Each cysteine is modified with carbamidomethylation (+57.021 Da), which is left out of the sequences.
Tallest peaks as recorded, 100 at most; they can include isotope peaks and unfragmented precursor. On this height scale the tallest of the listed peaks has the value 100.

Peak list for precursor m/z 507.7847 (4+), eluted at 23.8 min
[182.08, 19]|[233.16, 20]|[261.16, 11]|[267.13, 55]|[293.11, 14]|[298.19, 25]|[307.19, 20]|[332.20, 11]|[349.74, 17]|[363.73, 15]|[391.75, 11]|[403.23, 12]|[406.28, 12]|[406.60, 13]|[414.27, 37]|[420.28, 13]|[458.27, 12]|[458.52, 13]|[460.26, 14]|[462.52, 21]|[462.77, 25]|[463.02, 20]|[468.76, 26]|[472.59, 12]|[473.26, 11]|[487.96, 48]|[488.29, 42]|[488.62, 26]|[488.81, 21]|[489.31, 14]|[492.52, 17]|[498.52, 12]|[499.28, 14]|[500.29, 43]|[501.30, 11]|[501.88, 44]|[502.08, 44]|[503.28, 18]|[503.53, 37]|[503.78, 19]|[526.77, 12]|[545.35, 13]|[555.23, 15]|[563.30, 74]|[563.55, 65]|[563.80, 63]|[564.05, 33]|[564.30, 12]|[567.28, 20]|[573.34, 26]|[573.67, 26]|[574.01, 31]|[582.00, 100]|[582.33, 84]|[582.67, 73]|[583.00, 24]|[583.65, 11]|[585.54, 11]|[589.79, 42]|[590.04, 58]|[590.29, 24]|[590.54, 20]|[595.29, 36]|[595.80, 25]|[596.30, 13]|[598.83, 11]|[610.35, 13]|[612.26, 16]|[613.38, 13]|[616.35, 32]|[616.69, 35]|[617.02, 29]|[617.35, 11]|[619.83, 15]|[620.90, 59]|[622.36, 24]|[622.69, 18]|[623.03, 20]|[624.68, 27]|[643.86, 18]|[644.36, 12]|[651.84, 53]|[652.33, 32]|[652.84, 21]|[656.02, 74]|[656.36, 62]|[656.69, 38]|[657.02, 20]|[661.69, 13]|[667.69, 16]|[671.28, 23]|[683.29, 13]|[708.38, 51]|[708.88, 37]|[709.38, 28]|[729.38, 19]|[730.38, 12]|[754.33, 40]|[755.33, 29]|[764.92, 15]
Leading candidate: GRGTKIILHLKEDQKEY
Conf.: high
Elemental formula: C90H150N26O27
Precursor mass error: -3.3 ppm
Share of listed intensity explained: 36%
Backbone bonds with an ion: 10 of 16
Taxon: Chlamydomonas reinhardtii
Precursor neutral mass: 2027.110 Da
Order taken from the database: G1-K5, E12-D13, Q14-K15
Peak labels: 182.08 y1; 293.11 y2-18; 298.19 b6-18^2; 307.19 b6^2; 363.73 b7^2; 406.60 b11^3; 420.28 b8^2; 472.59 y11^3; 487.96 b13^3; 488.29 b13^3 iso1; 488.62 b13^3 iso2; 488.81 b9^2; 489.31 b9^2 iso1; 500.29 b5; 501.30 b5 iso1; 503.28 p-18^4; 503.53 p-17^4; 503.78 p-17^4 iso1; 526.77 y8^2; 545.35 b10^2; 567.28 y4; 573.34 b15^3; 573.67 b15^3 iso1; 574.01 b15^3 iso2; 595.29 y9^2; 595.80 y9^2 iso1; 596.30 y9^2 iso2; 613.38 b6; 616.35 b16^3; 616.69 b16^3 iso1; 617.02 b16^3 iso2; 617.35 b16^3 iso3; 651.84 y10^2; 652.33 y10^2 iso1; 652.84 y10^2 iso2; 708.38 y11^2; 708.88 y11^2 iso1; 709.38 y11^2 iso2; 764.92 y12^2

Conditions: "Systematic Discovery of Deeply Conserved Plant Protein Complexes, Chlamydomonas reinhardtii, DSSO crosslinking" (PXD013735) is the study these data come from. The origin of the sample is Chlamydomonas reinhardtii. Proteins were digested with chymotrypsin. For these measurements the instrument was Orbitrap Fusion Lumos and fragmentation was done by CID.